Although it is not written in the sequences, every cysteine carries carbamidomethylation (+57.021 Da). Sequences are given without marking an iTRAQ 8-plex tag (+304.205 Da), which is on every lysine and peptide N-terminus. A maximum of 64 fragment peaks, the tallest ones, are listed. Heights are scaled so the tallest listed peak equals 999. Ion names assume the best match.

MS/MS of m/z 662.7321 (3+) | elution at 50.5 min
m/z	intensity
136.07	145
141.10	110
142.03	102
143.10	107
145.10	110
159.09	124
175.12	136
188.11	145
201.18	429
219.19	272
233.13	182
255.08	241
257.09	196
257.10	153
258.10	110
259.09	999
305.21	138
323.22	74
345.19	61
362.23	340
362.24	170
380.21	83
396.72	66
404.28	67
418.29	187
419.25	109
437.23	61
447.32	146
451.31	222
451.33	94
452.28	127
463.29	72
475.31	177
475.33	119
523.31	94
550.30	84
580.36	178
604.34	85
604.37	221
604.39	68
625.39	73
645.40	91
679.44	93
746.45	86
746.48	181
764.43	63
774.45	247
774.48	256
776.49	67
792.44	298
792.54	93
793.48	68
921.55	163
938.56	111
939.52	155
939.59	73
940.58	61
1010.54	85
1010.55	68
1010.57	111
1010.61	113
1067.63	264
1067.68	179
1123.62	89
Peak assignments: {"y1 +K": 451.31, "y2 +E": 580.36, "y3 +V": 679.44, "b1 +G": 362.23, "b2 +T": 463.29, "b5 +SIE": 792.44, "b6 +F": 939.52, "b7 +A": 1010.55, "b8 +L": 1123.62}
Interpretation: GTSIEFALAIVEK
Confidence in the match: very strong
Calculated mass: 1985.1659 Da
Precursor error: +4.3 ppm
Share of listed intensity explained: 16%
Bond coverage: 9 of 12

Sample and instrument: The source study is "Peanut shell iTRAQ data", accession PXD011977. Sample: Arachis hypogaea. Conditions of this sample: run type: fraction series; material: shell; extract: high-pH reversed-phase peptide fraction; itraq channels: mixed treatment conditions. The proteins had been digested by trypsin. Recorded on TripleTOF 5600.